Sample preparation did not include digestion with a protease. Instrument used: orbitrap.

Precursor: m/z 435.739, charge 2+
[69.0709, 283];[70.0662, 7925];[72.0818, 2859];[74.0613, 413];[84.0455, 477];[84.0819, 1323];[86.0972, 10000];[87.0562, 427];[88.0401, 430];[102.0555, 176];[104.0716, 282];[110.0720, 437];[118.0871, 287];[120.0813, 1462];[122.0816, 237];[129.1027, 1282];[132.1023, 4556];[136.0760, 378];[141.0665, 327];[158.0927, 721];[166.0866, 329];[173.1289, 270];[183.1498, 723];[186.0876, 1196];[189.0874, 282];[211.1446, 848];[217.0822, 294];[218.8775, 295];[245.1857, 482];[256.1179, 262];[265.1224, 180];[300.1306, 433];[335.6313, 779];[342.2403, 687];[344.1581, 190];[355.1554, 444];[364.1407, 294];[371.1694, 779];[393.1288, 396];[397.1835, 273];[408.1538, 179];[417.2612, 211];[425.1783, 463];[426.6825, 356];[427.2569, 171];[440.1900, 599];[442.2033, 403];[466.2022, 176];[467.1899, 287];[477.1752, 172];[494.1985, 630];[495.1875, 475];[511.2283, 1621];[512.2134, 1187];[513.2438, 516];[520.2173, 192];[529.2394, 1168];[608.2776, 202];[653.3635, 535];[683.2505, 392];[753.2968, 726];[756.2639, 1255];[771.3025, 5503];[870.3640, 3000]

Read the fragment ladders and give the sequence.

Converting the precursor at m/z 435.739 (2+) to neutral mass gives 869.463 Da.

y series, C-terminal residue first, counted from water plus a proton (19.018):
y1 132.1023: +113.0845 = L/I
y2 245.1857: +113.0834 = L/I
y3 342.2403: +97.0546 = P
How far from the last y ion to MH+? 528.23 = an unassigned stretch

b series, read from the N-terminus, beginning at a proton (1.007):
b2 186.0876: +185.0803 = a gap (could be A + N, or G + Q, in either order)
b3 300.1306: +114.0430 = N
b4 371.1694: +71.0388 = A
b5 442.2033: +71.0339 = A
b6 529.2394: +87.0361 = S
Subtract the last b ion from the whole peptide (MH+, less water): 323.22 = an unassigned stretch

Sequence with mass gaps: <185.0803>NAASPLL. I and L are not distinguished.

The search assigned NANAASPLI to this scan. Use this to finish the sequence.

- NA: calculated 185.080, observed 185.0803
The whole peptide comes to 869.461 Da, against 869.463 measured.

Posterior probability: 0.99
Explained peaks: 132.1023 y1 | 245.1857 y2 | 342.2403 y3 | 186.0876 b2 | 300.1306 b3 | 371.1694 b4 | 442.2033 b5 | 529.2394 b6 | 425.1783 b5-17 | 511.2283 b6-18 | 512.2134 b6-17 | 608.2776 b7-18 | 87.0562 a1 | 158.0927 a2 | 183.1498 internal-PL-28 | 211.1446 internal-PL | 344.1581 internal-NAAS | 70.0662 imm P | 86.0972 imm L/I